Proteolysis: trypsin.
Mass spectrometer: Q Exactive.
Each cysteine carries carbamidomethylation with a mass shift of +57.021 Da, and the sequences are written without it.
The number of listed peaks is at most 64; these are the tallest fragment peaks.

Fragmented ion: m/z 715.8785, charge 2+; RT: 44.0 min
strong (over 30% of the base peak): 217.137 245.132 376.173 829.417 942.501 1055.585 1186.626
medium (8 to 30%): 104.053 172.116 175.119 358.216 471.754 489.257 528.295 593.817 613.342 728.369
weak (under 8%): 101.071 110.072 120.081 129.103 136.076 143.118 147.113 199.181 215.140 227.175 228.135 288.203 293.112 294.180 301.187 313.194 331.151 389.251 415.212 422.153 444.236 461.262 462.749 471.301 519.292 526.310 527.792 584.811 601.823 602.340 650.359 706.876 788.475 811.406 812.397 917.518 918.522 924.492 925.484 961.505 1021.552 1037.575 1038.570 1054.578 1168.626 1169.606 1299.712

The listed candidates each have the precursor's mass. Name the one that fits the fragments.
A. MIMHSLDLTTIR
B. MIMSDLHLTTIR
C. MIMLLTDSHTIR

Choice C, MIMLLTDSHTIR. Ion types: b and y; matched: 12 for A, 11 for B and 20 for C.

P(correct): 99%
Fragment ions:
- 175.12: y1
- 288.20: y2
- 389.25: y3
- 526.31: y4
- 613.34: y5
- 728.37: y6
- 829.42: y7
- 415.21: y7++
- 942.50: y8
- 471.75: y8++
- 1055.59: y9
- 528.30: y9++
- 1186.63: y10
- 593.82: y10++
- 1299.71: y11
- 650.36: y11++
- 245.13: b2
- 376.17: b3
- 489.26: b4
- 602.34: b5
- 811.41: y7-H2O
- 812.40: y7-NH3
- 924.49: y8-H2O
- 462.75: y8-H2O++
- 1037.58: y9-H2O
- 519.29: y9-H2O++
- 1169.61: y10-NH3
- 584.81: y10-H2O++
- 217.14: a2
- 461.26: a4
- 706.88: precursor-H2O++
- 199.18: int LL-CO
- 215.14: int LT
- 227.18: int LL
- 358.22: int IML
- 471.30: int IMLL
- 104.05: M immonium
- 110.07: H immonium
- 925.48: y8-H2O 13C
- 1038.57: y9-H2O 13C